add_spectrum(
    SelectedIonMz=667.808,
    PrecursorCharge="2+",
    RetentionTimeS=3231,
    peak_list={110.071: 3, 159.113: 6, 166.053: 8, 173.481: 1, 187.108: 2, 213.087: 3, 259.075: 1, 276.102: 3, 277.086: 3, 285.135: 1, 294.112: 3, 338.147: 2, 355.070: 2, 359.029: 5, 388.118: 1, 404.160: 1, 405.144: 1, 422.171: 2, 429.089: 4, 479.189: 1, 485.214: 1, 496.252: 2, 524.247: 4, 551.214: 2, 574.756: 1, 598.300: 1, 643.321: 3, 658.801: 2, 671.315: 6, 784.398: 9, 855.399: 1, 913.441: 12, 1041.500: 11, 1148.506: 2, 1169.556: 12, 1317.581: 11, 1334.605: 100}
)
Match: SVAEHFLEQQM[+15.9949]
Estimated probability: 0.99
Molecular formula: C57H87N15O20S
Monoisotopic mass: 1333.5973 Da
From protein: T-complex protein 1 subunit gamma (CCT3, P49368)
Protein positions: 107-117
Organism: Homo sapiens
Measured neutral mass: 1333.601 Da
Matched peaks: 1334.61 parent, 913.44 b8, 1169.56 b10, 1041.50 b9, 784.40 b7, 166.05 y1, 671.32 b6, 159.11 a2, 524.25 b5, 277.09 y2-NH3, 294.11 y2, 110.07 Imm-H, 276.10 y2-H2O, 643.32 a6, 422.17 y3, 338.15 int(AEH), 658.80 parent-H2O++, 1148.51 y9, 187.11 b2, 496.25 a5, 551.21 y4, 485.21 int(AEHF), 405.14 y3-NH3, 574.76 y9++, 404.16 y3-H2O

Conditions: Biological source: Homo sapiens. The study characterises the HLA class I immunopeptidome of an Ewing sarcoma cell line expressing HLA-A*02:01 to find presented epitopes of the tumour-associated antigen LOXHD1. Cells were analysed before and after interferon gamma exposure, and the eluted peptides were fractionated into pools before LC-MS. Conditions of this sample: run type: fraction series; strain: SK-N-MC expressing HLA-A*02:01; material: cells; health: Ewing sarcoma; treatment: untreated; extract: HLA class I peptides (bb7.2 immunoprecipitation); fraction: 3. Sample preparation did not include digestion with a protease. Note that the instrument was Orbitrap Fusion.